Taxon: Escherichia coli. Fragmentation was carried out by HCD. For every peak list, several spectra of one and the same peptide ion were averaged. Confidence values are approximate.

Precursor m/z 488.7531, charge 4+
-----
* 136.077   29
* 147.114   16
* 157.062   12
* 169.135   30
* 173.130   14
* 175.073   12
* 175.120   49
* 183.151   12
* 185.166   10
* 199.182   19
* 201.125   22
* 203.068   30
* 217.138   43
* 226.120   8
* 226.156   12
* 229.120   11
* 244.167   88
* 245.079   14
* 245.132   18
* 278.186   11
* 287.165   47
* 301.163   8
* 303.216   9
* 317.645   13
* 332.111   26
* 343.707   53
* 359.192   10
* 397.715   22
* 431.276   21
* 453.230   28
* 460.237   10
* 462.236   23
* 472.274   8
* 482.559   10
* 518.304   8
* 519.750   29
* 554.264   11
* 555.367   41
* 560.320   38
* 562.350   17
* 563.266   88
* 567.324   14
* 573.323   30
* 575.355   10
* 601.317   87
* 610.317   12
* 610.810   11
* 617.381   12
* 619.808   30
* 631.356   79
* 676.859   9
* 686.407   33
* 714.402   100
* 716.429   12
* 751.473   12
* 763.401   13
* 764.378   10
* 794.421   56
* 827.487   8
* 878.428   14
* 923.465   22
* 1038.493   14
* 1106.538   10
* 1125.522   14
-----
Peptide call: AMRELLLSDEYAEQKR
Est. probability: 0.99
Intensity explained: 60% | Protein: Negative modulator of initiation of replication (seqA, P0AFY8) | Species: Escherichia coli
Fragment ions:
175.120	y1
303.216	y2
431.276	y3
560.320	y4
631.356	y5
794.421	y6
397.715	y6(2+)
923.465	y7
462.236	y7(2+)
1038.493	y8
519.750	y8(2+)
1125.522	y9
563.266	y9(2+)
619.808	y10(2+)
359.192	b3
601.317	b5
301.163	b5(2+)
714.402	b6
827.487	b7
453.230	y7-18(2+)
554.264	y9-18(2+)
573.323	a5
686.407	a6
173.130	LS-28 internal
175.073	SD-28 internal
201.125	LS internal
203.068	SD internal
245.079	DE internal
332.111	SDE internal
136.077	immonium Y